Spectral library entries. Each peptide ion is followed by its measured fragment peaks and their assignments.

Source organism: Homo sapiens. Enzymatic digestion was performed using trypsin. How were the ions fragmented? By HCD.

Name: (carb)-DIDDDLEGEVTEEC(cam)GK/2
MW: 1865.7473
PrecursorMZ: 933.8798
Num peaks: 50
103.905 4
107.980 4
108.498 4
111.262 4
127.964 5
129.102 9 y1-H2O
130.086 4 y1-NH3
147.818 4
159.040 8 b1
166.286 4
166.310 5
186.124 6 y2-H2O
201.124 25 VT internal
204.134 19 y2
229.118 31 ID internal
272.124 39 b2
302.113 5
344.145 25 IDD internal
346.088 28 DDD internal
349.186 5
364.165 41 y3
369.141 9 b3-H2O
387.150 21 b3
408.001 5
427.174 6
441.160 8
459.173 65 IDDD internal
473.412 4
474.822 5
475.196 10 y4-H2O
484.166 6 b4-H2O
493.207 39 y4
502.177 7 b4
574.197 18
578.972 5
600.258 5
617.205 48 b5
622.249 11 y5
686.479 5
723.299 52 y6
730.288 10 b6
822.365 43 y7
1008.427 100 y9
1119.466 6 y10-H2O
1137.471 48 y10
1250.555 7 y11
1251.556 7 y11 M+1
1331.968 6
1397.097 7
1480.594 8
Probability: 99%

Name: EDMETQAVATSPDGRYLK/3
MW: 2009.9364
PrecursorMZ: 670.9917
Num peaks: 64
102.056 28 a1
104.054 47 imm M
110.072 12
120.082 11
129.103 26 y1-H2O
130.087 19 y1-NH3
136.076 100 imm Y
143.119 14 AV-CO internal
147.113 34 y1
171.077 11
171.113 16 AV internal
181.062 15
185.093 10 SP internal
199.072 26
213.088 16 PD internal
215.140 17
216.099 14
217.083 16 a2
227.067 22 b2-H2O
230.114 33 TQ internal
231.098 11 ET internal
245.078 49 b2
261.091 32 ME internal
282.110 25
299.172 11 QAV internal
301.152 25 TQA internal
317.191 11
358.108 40 b3-H2O
398.722 25
412.184 10
424.737 31 y7++
468.253 19 y8++
489.229 10
518.777 12 y9++
538.222 12
554.296 55 y10++
570.188 10
588.198 15 b5-H2O
603.832 34 y11++
636.386 36 y5
639.351 44 y12++
653.242 28
661.374 12
694.368 10 y13-H2O++
694.868 26 y13-NH3++
703.376 21 y13++
717.856 10
753.903 60 y14++
760.442 13
787.288 13
809.410 11
809.922 16
818.419 27 y15++
824.427 11
848.467 64 y7
875.420 10
883.946 19 y16++
923.923 13 b17-H2O++
935.499 36 y8
1036.545 31 y9
1107.587 44 y10
1108.575 28
1206.646 12 y11
1277.693 12 y12
Probability: 99%